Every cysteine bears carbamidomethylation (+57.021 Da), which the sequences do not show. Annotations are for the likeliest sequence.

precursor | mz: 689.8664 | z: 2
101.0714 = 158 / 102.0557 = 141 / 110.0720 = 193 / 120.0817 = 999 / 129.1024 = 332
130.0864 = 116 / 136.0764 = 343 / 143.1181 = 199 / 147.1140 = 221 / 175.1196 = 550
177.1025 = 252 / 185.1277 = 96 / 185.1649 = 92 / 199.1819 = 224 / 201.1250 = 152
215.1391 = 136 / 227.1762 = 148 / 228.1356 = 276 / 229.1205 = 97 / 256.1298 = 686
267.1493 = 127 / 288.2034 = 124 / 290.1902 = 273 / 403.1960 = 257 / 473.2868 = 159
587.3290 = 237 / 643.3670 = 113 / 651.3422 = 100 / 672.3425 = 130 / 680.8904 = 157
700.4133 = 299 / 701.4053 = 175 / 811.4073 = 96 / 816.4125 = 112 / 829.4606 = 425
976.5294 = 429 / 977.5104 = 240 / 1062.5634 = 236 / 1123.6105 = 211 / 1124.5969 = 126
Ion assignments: 175.1196 y1, 288.2034 y2, 473.2868 y4, 587.3290 y5, 700.4133 y6, 829.4606 y7, 976.5294 y8, 1123.6105 y9, 256.1298 b2, 403.1960 b3, 228.1356 a2, 101.0714 Imm-Q, 102.0557 Imm-E, 120.0817 Imm-F
Candidate: [+27.9949]-QVFFELNGQLR, 0.85; else anything else, 0.15
Mods: formylation on the N-terminus
Molecular formula: C63H95N17O18
Precursor mass error: +10.3 ppm
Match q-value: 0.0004
Protein: Pyruvate carboxylase, mitochondrial (PC, P11498)
Precursor neutral mass: 1377.718 Da
Order not shown by the fragments: Q1-V2, G8-Q9

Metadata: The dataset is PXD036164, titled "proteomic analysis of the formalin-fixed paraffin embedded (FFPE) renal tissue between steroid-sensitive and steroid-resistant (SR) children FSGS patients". Species sampled: Homo sapiens. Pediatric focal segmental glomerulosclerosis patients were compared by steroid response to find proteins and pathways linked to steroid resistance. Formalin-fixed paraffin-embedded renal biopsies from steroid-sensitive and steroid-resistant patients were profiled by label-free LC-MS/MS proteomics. The sample: material: kidney biopsy, formalin-fixed paraffin-embedded; clinical group: focal segmental glomerulosclerosis (children). Proteins were proteolysed with trypsin. MS/MS on Q Exactive HF, fragmentation by HCD.